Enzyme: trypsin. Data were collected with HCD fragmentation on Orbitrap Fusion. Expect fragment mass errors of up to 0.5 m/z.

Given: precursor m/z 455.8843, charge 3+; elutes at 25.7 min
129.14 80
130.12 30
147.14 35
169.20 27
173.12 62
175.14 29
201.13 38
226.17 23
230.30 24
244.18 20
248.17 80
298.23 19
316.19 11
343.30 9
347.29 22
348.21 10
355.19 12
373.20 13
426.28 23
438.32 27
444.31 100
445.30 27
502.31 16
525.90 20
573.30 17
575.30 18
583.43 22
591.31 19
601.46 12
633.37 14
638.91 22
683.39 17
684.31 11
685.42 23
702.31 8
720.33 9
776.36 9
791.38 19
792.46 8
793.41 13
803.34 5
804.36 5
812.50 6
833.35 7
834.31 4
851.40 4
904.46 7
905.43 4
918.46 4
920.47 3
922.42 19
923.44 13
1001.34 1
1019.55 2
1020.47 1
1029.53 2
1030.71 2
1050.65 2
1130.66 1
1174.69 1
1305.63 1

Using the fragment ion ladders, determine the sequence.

Converting the precursor at m/z 455.8843 (3+) to neutral mass gives 1364.631 Da.

y series, read from the C-terminus, beginning at water plus a proton (19.018):
y1 147.14: +128.12 = K/Q
y2 248.17: +101.03 = T
y3 347.29: +99.12 = V
y4 444.31: +97.02 = P
y5 575.30: +130.99 = M
y 793.41: +218.11 = perhaps A + F, or A + M(+15.99), or C + D, or M + S (order unknown)
y 1050.65: +257.24 = perhaps A + W, or E + K/Q, or R + T (order unknown)
Taking the last y ion from MH+ leaves 314.99 = perhaps E + W (order unknown)

Series: b; read from: N-terminus; start: a proton (1.007):
b2 201.13: +200.12 = perhaps A + E, or C + P, or L/I + S, or T + V (order unknown)
b3 316.19: +115.06 = D
b5 573.30: +257.11 = perhaps A + W, or E + K/Q, or R + T (order unknown)
b 791.38: +218.08 = perhaps A + F, or A + M(+15.99), or C + D, or M + S (order unknown)
b 1019.55: +228.17 = perhaps D + L/I, or E + V, or M + P, or N + N (order unknown)
From the final b ion to the full peptide (MH+, water subtracted): 328.08 = residues left unassigned

So far the sequence reads [gap 200.12]D[gap 257.11][gap 218.08]MPVT(K/Q), with masses in place of the unread parts.

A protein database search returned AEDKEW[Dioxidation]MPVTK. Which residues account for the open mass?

200.12 Da is AE, whose residues add up to 200.080.
257.11 Da is KE, whose residues add up to 257.138.
218.08 Da is W[Dioxidation], whose residues add up to 218.069.
Total: 1364.628 Da calculated, 1364.631 Da from the precursor.

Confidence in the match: strong, 90%
Peak labels:
129.14,y1-H2O
147.14,y1
173.12,a2
201.13,b2
248.17,y2
298.23,b3-H2O
316.19,b3
347.29,y3
426.28,b4-H2O or y4-H2O
444.31,y4
445.30,y4 isotope
525.90,y8^2
573.30,b5
575.30,y5
583.43,y9^2
601.46,b10-H2O^2
638.91,y10-H2O^2
776.36,y6-NH3
791.38,b6
792.46,b6 isotope
793.41,y6
922.42,y7 or b7
1019.55,b8
1020.47,b8 isotope
1050.65,y8